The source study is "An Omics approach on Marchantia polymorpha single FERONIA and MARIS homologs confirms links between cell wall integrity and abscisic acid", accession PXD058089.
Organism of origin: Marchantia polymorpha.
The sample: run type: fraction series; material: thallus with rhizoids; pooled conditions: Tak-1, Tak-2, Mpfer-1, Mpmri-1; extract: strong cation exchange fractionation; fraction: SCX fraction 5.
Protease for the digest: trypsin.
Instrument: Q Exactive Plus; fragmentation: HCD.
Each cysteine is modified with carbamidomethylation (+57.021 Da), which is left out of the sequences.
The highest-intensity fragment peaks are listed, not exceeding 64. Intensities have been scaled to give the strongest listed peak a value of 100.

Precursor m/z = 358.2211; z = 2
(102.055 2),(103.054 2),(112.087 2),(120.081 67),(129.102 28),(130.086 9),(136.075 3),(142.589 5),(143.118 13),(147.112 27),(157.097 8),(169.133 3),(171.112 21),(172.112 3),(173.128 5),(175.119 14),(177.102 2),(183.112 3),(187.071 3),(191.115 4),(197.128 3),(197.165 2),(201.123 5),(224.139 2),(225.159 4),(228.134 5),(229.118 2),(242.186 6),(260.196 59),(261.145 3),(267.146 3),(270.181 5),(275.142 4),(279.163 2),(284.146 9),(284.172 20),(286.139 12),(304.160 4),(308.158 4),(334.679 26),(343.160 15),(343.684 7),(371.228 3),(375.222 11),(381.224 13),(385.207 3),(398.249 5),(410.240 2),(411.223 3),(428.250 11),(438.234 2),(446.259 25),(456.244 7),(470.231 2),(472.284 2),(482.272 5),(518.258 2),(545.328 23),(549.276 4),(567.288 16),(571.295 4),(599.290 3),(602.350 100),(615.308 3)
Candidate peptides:
1) LGVADLK (confidence 0.99)
PTMs: none; Elemental formula: C32H58N8O10; Monoisotopic mass: 714.4276 Da; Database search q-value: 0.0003
Peaks accounted for: 147.11: y1; 260.20: y2; 375.22: y3; 446.26: y4; 545.33: y5; 602.35: y6; 171.11: b2; 270.18: b3; 456.24: b5; 129.10: y1-H2O; 130.09: y1-NH3; 428.25: y4-H2O; 438.23: b5-H2O; 143.12: a2; 242.19: a3; 157.10: internal-GV; 187.07: internal-AD; 201.12: internal-DL-CO; 228.13: internal-GVA; 229.12: internal-DL; 286.14: internal-VAD; 343.16: internal-GVAD